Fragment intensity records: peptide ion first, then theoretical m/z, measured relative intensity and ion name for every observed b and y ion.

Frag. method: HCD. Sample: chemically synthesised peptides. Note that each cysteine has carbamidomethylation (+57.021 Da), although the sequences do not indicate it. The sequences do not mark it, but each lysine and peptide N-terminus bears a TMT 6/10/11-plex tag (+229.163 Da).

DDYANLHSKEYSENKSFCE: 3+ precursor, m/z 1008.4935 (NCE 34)
308.091 8 y2
345.197 46 b1
460.224 100 b2
623.287 23 b3
694.325 24 b4
751.904 10 b9 2+
808.367 62 b5
816.425 29 b10 2+
897.957 8 b11 2+
899.449 14 y5
921.452 48 b6
939.969 7 y11 2+
941.473 6 b12 2+
983.485 23 y12 2+
1005.994 8 b13 2+
1013.492 22 y6
1052.015 17 y13 2+
1058.510 21 b7
1063.016 5 b14 2+
1108.557 6 y14 2+
1142.535 10 y7
1165.578 6 y15 2+
1229.567 15 y8
1282.628 8 y17 2+
1392.630 13 y9
1521.673 7 y10

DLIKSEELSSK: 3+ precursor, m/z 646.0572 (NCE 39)
345.197 100 b1
376.276 30 y1
458.281 60 b2
463.308 35 y2
464.815 25 b4 2+
508.331 12 b5 2+
550.340 62 y3
571.365 40 b3
572.853 39 b6 2+
637.374 54 b7 2+
663.424 39 y4
683.403 18 y8 2+
693.916 17 b8 2+
737.432 7 b9 2+
739.945 12 y9 2+
792.466 21 y5
796.487 17 y10 2+
921.509 11 y6
928.623 4 b4
1008.541 20 y7
1144.698 2 b6
1273.740 3 b7

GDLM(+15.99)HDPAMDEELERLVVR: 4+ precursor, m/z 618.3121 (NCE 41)
175.119 65 y1
274.187 7 y2
287.192 4 b1
321.724 7 y5 2+
373.256 10 y3
400.202 8 b5 2+
402.219 92 b2
442.787 9 y7 2+
457.716 25 b6 2+
486.340 13 y4
507.309 12 y8 2+
515.303 91 b3
571.830 52 y9 2+
629.344 11 y10 2+
662.338 37 b4
694.864 16 y11 2+
730.382 21 y12 2+
778.909 100 y13 2+
836.422 5 y14 2+
884.568 3 y7

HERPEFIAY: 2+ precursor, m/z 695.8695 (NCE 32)
182.081 30 y1
253.118 24 y2
367.229 12 b1
375.216 4 b4 2+
439.738 55 b5 2+
496.272 21 b2
513.271 65 y4
569.814 97 b7 2+
605.333 100 b8 2+
652.373 14 b3
739.366 4 y6
878.468 11 b5
895.467 21 y7
1024.510 25 y8
1025.537 28 b6
1138.621 13 b7
1209.658 10 b8

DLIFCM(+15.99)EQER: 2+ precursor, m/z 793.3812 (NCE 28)
175.119 74 y1
304.162 5 y2
345.197 100 b1
432.220 35 y3
458.281 58 b2
561.263 10 y4
571.365 83 b3
708.298 6 y5
718.434 23 b4
868.329 10 y6
878.464 26 b5
1015.397 23 y7
1025.500 4 b6
1128.481 10 y8
1154.542 10 b7
1241.565 12 y9
1282.601 7 b8
1411.644 9 b9

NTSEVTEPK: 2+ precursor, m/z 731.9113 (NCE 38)
344.213 16 b1
376.276 25 y1
445.261 14 b2
473.328 100 y2
532.293 8 b3
602.371 9 y3
661.335 30 b4
703.419 19 y4
760.404 23 b5
802.487 11 y5
861.452 9 b6
931.530 5 y6
990.494 34 b7
1018.562 7 y7